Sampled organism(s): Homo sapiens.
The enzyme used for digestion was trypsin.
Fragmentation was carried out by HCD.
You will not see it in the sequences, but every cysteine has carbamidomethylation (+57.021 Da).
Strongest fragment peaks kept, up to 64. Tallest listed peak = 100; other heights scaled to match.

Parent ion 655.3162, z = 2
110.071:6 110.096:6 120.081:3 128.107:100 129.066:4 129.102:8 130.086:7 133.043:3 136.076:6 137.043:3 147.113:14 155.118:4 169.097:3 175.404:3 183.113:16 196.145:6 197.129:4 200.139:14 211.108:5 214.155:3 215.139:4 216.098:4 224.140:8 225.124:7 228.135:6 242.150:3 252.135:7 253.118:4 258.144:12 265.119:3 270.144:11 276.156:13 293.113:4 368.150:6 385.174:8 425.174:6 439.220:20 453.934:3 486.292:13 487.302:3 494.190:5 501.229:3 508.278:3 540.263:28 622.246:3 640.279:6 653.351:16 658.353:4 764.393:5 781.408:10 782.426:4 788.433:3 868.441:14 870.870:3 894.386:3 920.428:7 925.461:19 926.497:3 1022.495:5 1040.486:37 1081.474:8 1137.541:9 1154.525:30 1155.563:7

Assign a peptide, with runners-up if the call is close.
[Acetyl]-LNDGSQITYEK (very high)

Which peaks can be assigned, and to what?
147.11: y1+
276.16: y2+
439.22: y3+
540.26: y4+
653.35: y5+
781.41: y6+
868.44: y7+
925.46: y8+
1040.49: y9+
1154.53: y10+
270.14: b2+
385.17: b3+
129.10: y1-H2O+
130.09: y1-NH3+
258.14: y2-H2O+
252.14: b2-H2O+
253.12: b2-NH3+
368.15: b3-NH3+
128.11: a1+
242.15: a2+
197.13: int. IT-H2O
215.14: int. IT
216.10: int. SQ
265.12: int. TY
293.11: int. YE
136.08: Y immonium

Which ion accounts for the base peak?
m/z 128.107 is a1+: the first residue (L), charge 1+, minus CO.

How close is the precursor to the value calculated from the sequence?
We calculate m/z 655.3172, so the error is -1.5 ppm.